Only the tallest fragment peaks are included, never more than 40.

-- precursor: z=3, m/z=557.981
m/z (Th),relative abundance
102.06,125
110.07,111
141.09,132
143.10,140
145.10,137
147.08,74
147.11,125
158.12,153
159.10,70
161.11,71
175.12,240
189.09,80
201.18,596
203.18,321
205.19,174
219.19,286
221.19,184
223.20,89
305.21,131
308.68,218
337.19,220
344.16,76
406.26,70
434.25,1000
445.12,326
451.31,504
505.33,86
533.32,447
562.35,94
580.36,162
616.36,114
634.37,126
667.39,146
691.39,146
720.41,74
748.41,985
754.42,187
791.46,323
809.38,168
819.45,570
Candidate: [+304.2054]-EVTGGAVSSEK[+304.2054], probability 99%
Modified residues: an iTRAQ 8-plex tag on the N-terminus and an iTRAQ 8-plex tag on K11; Elemental formula: C57[13C]14H122N18[15N]2O25; Bonds covered: 10 of 10; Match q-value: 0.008; Stretches of unproven order: none
What each peak is: {"451.31": "y_1", "580.36": "y_2", "667.39": "y_3", "754.42": "y_4", "434.25": "b_1", "533.32": "b_2", "634.37": "b_3", "691.39": "b_4", "748.41": "b_5", "819.45": "b_6", "562.35": "y_2-H2O", "616.36": "b_3-H2O", "406.26": "a_1", "505.33": "a_2", "720.41": "a_5", "791.46": "a_6", "102.06": "imm. E", "305.21": "cleaved tag"}

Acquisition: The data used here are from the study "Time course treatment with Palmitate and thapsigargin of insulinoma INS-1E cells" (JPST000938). This sample is of Rattus rattus origin. Recorded for this sample: material: INS-1E insulinoma cells; strain: INS-1E. Digested with trypsin. The instrument was LTQ Orbitrap Velos, and the fragmentation method was HCD.